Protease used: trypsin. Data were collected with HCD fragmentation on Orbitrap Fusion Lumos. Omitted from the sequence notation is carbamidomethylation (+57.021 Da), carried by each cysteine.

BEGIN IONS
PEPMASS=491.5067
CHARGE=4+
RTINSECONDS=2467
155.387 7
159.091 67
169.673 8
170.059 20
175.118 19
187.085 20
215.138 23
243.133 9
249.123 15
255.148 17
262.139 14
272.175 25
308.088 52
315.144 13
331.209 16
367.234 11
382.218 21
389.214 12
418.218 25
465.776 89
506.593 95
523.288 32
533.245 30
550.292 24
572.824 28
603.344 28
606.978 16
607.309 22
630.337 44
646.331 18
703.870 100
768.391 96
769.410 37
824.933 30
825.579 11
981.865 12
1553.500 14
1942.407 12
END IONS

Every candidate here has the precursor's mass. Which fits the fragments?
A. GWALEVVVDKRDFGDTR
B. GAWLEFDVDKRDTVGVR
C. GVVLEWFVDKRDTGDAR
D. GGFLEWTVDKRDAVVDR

B

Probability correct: 0.99
Labelled peaks: 175.118 = y1, 331.209 = y3, 465.776 = y8++, 523.288 = y9++, 572.824 = y10++, 382.218 = y10+++, 630.337 = y11++, 703.870 = y12++, 768.391 = y13++, 824.933 = y14++, 550.292 = y14+++, 315.144 = b3, 215.138 = int LE-CO, 243.133 = int LE, 159.091 = imm(W)